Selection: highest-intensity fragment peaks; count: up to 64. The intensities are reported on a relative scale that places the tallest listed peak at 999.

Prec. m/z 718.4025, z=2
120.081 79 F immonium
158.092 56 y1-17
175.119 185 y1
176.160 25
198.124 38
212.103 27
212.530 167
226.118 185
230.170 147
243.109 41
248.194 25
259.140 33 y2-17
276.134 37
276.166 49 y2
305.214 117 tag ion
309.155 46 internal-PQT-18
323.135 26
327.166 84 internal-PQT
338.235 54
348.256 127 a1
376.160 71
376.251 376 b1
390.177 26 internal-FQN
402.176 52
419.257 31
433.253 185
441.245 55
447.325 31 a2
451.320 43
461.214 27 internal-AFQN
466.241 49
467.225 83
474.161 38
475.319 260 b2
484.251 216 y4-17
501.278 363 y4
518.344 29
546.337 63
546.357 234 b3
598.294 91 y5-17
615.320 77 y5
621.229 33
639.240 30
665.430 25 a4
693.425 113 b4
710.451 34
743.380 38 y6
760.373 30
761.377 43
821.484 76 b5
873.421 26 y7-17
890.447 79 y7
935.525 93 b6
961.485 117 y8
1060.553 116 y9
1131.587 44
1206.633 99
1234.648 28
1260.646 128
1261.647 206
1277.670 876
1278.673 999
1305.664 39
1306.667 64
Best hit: (+304.21)-AVAFQNPQTR 99%
Modified residues: a TMTpro tag on the N-terminus
Chemical formula: C57[13C]7H103N17[15N]2O18
Calculated mass: 1434.7904 Da
Intensity explained: 43%
Cleavages seen: 8 of 9
Source protein: Cytochrome b-c1 complex subunit 2, mitochondrial (Uqcrc2, P32551)
Neutral mass: 1434.790 Da
Residues whose order the peaks leave open: P7-Q8

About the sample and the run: Sample source (organism): Rattus norvegicus. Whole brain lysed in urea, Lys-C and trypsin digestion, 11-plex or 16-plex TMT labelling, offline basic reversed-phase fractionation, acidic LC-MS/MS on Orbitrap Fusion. Sample conditions: material: whole brain. The digesting enzyme was trypsin. The fragmentation method was HCD, and the measurements were made on Orbitrap Fusion.